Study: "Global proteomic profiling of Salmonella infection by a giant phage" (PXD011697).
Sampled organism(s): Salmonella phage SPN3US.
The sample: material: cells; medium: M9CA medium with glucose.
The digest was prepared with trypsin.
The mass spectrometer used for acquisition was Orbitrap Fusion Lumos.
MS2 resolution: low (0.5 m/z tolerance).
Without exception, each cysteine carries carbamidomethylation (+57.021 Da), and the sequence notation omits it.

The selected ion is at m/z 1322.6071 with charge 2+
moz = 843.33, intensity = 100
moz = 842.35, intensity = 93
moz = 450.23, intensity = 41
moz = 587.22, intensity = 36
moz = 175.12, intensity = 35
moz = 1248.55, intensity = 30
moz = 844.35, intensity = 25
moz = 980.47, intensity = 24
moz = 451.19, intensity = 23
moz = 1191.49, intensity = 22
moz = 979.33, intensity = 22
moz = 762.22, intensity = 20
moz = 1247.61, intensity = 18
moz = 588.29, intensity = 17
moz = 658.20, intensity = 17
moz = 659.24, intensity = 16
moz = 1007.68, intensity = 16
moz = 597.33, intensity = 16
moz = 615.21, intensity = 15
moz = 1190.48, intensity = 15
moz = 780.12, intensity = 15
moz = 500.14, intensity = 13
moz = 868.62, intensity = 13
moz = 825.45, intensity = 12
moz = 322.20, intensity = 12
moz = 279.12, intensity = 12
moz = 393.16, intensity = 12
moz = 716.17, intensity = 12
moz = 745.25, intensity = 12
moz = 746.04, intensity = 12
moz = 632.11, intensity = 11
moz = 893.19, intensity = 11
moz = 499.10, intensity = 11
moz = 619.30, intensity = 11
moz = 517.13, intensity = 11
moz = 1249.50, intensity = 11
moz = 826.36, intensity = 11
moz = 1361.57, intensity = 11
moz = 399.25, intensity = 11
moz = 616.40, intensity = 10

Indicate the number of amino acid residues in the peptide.
A total of 24 residues.

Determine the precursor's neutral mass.
From (m/z − 1.00728) × 2 we get 2643.200 Da.

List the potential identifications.
1) GTDNEDFMFLNLGPNHPSAHGAFR 99%

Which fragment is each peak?
y1 = 175.12; y2 = 322.20; y3 = 393.16; y4 = 450.23; b5-H2O = 499.10; b5-NH3 = 500.14; b5 = 517.13; y5 = 587.22; y5 isotope = 588.29; b6-NH3 = 615.21; b6 = 632.11; y6 = 658.20; y7 = 745.25; b7-NH3 = 762.22; y8-NH3 = 825.45; y8 = 842.35; b8-NH3 = 893.19; y9 = 979.33; y11 = 1190.48; y12 = 1247.61